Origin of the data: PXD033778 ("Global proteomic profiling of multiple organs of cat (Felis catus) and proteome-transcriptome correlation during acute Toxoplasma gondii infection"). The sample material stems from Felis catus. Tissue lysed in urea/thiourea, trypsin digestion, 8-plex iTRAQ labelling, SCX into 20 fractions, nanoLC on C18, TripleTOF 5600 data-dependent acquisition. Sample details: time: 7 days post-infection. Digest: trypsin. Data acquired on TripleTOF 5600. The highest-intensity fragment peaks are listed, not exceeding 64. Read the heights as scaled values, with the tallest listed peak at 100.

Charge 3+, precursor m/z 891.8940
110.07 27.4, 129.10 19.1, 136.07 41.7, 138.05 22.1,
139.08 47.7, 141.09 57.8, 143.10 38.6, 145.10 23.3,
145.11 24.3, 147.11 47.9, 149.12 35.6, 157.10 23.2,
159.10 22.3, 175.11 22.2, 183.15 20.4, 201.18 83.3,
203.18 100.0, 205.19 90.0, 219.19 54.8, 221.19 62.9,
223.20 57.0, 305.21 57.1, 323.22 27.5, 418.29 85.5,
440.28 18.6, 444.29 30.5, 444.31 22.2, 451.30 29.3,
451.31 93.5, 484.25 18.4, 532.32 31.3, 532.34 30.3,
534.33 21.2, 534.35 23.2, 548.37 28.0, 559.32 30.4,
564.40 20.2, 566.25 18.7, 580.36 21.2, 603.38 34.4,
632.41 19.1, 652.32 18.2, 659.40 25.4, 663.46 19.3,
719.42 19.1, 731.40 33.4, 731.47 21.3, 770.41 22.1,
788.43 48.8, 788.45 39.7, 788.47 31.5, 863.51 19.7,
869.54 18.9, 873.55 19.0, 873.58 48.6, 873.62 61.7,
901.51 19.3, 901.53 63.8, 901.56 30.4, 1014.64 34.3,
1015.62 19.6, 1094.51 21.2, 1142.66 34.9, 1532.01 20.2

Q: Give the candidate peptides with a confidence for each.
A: [+304.2054]-LNAQGIIQPEK[+304.2054]PIVLK[+304.2054]
Confidence in the match: very strong, 99%

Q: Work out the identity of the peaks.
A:
- 451.31: y1
- 564.40: y2
- 663.46: y3
- 873.62: y5
- 1532.01: y8
- 418.29: b1
- 532.34: b2
- 603.38: b3
- 788.45: b5
- 901.53: b6
- 1014.64: b7
- 1142.66: b8
- 873.55: a6
- 659.40: PEK[+304.2054] internal
- 869.54: PEK[+304.2054]PI internal
- 305.21: cleaved tag

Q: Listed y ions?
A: y1, y2, y3, y5 and y8.

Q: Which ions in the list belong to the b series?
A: b1, b2, b3, b5, b6, b7 and b8.